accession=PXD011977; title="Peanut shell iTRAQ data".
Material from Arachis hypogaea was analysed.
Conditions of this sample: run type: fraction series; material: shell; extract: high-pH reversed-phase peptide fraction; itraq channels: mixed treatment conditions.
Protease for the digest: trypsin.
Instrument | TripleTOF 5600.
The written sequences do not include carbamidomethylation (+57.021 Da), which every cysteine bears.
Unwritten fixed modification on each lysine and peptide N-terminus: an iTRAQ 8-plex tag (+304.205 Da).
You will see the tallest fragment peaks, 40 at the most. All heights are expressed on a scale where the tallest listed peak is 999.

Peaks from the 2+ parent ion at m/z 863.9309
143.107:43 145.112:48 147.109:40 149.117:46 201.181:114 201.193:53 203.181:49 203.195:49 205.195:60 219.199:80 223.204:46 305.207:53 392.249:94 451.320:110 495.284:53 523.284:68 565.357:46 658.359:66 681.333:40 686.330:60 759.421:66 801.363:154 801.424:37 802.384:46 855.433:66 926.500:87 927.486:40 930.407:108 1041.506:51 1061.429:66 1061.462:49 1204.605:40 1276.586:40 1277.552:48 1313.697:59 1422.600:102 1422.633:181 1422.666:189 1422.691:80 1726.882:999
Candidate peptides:
  SMYDEMTNK	0.99
Molecular formula: C59[13C]14H119N17[15N]2O24S2
Calculated monoisotopic mass: 1725.8527 Da
Explained intensity: 27%
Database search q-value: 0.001
Protein: Adenosine kinase (Ahy_A02g005504, A0A445E7D6)
Neutral mass: 1725.847 Da
Residues whose order the peaks leave open: none
Annotated peaks:
* 392.249 = b1
* 451.320 = y1
* 495.284 = a2
* 523.284 = b2
* 565.357 = y2
* 658.359 = a3
* 801.363 = b4
* 855.433 = p-NH3^2
* 926.500 = y5
* 930.407 = b5
* 1041.506 = y6
* 1061.462 = b6
* 1204.605 = y7